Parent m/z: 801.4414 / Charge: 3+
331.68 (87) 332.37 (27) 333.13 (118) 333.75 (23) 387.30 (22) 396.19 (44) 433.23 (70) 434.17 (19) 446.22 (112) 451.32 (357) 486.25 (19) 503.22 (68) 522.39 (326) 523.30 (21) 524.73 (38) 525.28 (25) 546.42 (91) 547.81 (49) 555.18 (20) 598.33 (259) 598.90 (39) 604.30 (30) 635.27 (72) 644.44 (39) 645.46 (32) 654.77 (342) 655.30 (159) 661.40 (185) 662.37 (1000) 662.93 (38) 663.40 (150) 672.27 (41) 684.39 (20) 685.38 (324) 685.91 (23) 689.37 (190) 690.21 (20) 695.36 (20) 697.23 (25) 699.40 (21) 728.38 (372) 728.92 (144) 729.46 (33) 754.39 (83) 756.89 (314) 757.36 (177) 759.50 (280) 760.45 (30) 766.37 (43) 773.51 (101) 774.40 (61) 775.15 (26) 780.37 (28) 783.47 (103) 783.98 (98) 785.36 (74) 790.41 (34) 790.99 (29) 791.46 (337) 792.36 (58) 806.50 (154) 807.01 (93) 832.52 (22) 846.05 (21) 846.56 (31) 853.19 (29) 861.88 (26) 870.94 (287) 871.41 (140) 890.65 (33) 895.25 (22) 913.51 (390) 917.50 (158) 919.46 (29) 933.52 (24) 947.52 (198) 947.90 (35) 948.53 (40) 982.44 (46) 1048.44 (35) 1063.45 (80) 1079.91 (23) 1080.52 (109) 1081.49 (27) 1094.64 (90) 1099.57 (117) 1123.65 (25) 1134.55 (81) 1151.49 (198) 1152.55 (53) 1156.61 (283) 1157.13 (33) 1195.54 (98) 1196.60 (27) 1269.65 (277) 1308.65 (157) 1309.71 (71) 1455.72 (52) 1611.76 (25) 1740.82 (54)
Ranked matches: {"[TMTpro]-GALGGVSSDFLFGVEPNK[TMTpro]": "secure, 99%"}
PTMs: a TMTpro tag on the N-terminus and a TMTpro tag on K18 | Elemental formula: C97[13C]14H174N22[15N]4O32 | Theoretical neutral mass: 2401.3139 Da | Mass error: -4.8 ppm | Bonds covered: 14 of 17
Annotation: [(451.32, "y1"), (662.37, "y3"), (331.68, "y3^2"), (791.46, "y4"), (396.19, "y4^2"), (890.65, "y5"), (446.22, "y5^2"), (947.52, "y6"), (1094.64, "y7"), (547.81, "y7^2"), (604.30, "y8^2"), (433.23, "b2"), (546.42, "b3"), (759.50, "b6"), (846.56, "b7"), (933.52, "b8"), (1048.44, "b9"), (524.73, "b9^2"), (1195.54, "b10"), (598.33, "b10^2"), (1308.65, "b11"), (654.77, "b11^2"), (1455.72, "b12"), (728.38, "b12^2"), (756.89, "b13^2"), (1611.76, "b14"), (806.50, "b14^2"), (1740.82, "b15"), (870.94, "b15^2"), (919.46, "b16^2"), (644.44, "y3-18"), (773.51, "y4-18"), (434.17, "b2+i"), (760.45, "b6+i"), (792.36, "y4+i"), (1196.60, "b10+i"), (1309.71, "b11+i")]

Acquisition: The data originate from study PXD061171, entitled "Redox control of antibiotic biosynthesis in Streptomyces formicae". The sample was prepared from Streptomyces formicae. Experimental condition: material: whole-cell biomass; medium: SFM agar; time: 5 days growth. The proteins had been digested by trypsin. The peptide ions were fragmented by CID; the mass spectrometer was Orbitrap Eclipse. Fragment masses are of low resolution, good to about 0.5 m/z.